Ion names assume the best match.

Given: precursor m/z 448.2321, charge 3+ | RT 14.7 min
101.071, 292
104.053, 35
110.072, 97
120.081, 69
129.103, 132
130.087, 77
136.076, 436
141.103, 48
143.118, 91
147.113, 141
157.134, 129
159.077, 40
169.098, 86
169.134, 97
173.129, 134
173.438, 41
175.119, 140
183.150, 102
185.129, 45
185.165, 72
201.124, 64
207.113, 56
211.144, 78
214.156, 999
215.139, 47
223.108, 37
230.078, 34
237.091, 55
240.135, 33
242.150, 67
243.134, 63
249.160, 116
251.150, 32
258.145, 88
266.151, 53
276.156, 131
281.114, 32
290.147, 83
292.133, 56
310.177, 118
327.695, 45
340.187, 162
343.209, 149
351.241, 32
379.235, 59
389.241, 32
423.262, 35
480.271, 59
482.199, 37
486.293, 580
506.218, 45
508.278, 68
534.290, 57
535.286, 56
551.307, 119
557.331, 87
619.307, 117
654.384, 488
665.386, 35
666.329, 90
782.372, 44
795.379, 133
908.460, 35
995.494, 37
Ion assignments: 175.119 is y1 +R, 343.209 is y3 +PA, 480.271 is y4 +H, 551.307 is y5 +A, 276.156 is y5(2+), 666.329 is y6 +D, 795.379 is y7 +E, 908.460 is y8 +I, 995.494 is y9 +S, 185.129 is b2 +LA, 157.134 is a2, 110.072 is imm H, 136.076 is imm Y
Best match: LAYSIEDAHPAR (prob. 99%)
Modified residues: none
Precursor mass error: +5.0 ppm
Matched intensity: 22%
Bonds covered: 9 of 11
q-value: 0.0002
Order taken from the database: L1-A2, P10-A11

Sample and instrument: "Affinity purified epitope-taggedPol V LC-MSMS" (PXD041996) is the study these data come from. organism=Arabidopsis thaliana. Sample conditions: strain: T87 cell line; material: cultured cells; genotype: stably expressing 3xFLAG-10xHis-NRPE1 and GFP; extract: anti-FLAG affinity purified Pol V complex; medium: JPL3 medium. The proteins underwent trypsin digestion. These are HCD spectra acquired on Q Exactive.